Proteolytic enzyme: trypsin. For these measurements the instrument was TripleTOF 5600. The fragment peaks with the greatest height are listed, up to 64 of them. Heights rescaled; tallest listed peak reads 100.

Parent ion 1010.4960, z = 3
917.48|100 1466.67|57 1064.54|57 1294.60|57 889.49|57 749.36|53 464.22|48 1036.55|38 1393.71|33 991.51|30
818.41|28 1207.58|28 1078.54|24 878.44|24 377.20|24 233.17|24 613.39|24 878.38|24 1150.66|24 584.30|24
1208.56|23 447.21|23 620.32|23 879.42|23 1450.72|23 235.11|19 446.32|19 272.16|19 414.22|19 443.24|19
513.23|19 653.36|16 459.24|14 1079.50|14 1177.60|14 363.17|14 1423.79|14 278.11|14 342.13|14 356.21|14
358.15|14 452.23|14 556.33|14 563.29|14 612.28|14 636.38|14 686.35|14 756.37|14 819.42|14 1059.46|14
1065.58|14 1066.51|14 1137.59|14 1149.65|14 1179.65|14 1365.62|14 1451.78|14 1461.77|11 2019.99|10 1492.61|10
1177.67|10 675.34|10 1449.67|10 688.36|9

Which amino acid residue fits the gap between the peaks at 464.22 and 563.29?
The residue mass of valine (V) is 99.07, which matches the gap of 99.07.

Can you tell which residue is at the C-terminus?
It is arginine (R).

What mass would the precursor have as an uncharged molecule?
3028.466 Da, i.e. (m/z − 1.00728) × 3.

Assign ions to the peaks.
235.11 internal-SF
272.16 internal-GIT
377.20 y3
447.21 y4-NH3
459.24 b8²⁺
464.22 y4
563.29 y5
620.32 y6
688.36 b12-H2O²⁺
749.36 y7
818.41 b7
889.49 a8
917.48 b8
991.51 y9
1036.55 a9
1064.54 b9
1207.58 y11
1294.60 y12
1365.62 y13
1393.71 b12
1449.67 y14-NH3
1450.72 b13
1466.67 y14

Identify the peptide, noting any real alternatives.
RNAELSFVFITDGITASESLEEGVSAMR, probability 0.99

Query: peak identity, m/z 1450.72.
m/z 1450.72 corresponds to b13, i.e. the first 13 residues (RNAELSFVFITDG), charge 1+.

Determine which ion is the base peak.
m/z 917.48 is identified as b8, representing the first 8 residues (RNAELSFV), charge 1+.

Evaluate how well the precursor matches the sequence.
A theoretical m/z of 1010.5010 puts the error at -4.9 ppm.

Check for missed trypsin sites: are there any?
1 skipped, after R1.